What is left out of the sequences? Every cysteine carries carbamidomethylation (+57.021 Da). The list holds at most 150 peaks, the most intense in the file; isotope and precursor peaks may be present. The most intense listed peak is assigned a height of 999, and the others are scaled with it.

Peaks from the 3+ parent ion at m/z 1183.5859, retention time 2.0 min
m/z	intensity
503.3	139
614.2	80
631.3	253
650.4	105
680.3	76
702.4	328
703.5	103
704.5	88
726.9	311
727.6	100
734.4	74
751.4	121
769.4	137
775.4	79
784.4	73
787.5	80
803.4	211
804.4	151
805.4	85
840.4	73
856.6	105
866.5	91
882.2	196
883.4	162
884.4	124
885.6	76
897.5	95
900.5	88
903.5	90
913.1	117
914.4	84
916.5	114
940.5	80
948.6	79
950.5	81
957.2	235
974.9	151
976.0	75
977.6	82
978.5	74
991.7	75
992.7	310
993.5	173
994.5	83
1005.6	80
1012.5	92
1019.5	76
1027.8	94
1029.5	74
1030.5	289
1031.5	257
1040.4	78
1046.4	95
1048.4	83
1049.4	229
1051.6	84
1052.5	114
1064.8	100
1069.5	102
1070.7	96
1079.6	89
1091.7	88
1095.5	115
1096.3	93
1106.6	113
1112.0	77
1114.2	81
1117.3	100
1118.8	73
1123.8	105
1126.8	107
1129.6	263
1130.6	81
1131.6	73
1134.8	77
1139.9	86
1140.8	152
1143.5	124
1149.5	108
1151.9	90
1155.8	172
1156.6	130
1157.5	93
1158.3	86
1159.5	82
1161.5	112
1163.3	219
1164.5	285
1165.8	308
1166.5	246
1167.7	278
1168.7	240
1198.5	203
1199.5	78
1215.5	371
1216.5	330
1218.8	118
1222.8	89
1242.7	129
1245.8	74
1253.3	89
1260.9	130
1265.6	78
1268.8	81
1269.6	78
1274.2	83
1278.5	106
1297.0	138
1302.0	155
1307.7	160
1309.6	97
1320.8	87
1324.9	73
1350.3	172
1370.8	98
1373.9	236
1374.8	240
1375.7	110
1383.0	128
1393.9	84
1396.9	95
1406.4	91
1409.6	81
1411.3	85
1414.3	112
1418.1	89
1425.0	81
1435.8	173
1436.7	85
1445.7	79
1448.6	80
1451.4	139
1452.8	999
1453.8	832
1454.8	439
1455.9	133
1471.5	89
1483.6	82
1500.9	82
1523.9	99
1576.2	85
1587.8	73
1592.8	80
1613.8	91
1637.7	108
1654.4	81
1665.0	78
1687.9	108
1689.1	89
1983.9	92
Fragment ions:
503.3,y4+
631.3,y5+ +Q
702.4,y6+ +A
803.4,y7+ +T
916.5,y8+ +L
1030.5,y9+ +N
1129.6,y10+ +V
1242.7,y11+ +L
1452.8,y13+ +PL
726.9,y13++
1167.7,y21++
1260.9,y22++ +W
914.4,b8+
1029.5,b9+ +D
1215.5,b10+ +W
900.5,b15++
957.2,b16++ +L
1983.9,b17+ +A
992.7,b17++
1523.9,b27++
1687.9,b30++ +EQA
614.2,y5-NH3+
1435.8,y13-NH3+
1198.5,b10-NH3+
1012.5,y9-H2O+ or b9-NH3+
1373.9,b24++ or y24-H2O++
703.5,y6+ 13C
1130.6,y10+ 13C
1199.5,b10-NH3+ 13C
1216.5,b10+ 13C
1436.7,y13-NH3+ 13C
1453.8,y13+ 13C
Possible sequences:
  AQEITQNEDWPWDDALAIPLLVNLTAQEQAR, probability 90%
Modified residues: none
Monoisotopic mass: 3547.7583 Da
Bonds covered: 16 of 30
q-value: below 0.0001
Observed mass: 3547.736 Da

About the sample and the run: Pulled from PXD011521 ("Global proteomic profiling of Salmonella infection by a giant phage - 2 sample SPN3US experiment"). The sample was digested using trypsin. The instrument used was LTQ Orbitrap Velos. Fragment m/z values are accurate only to about 0.5.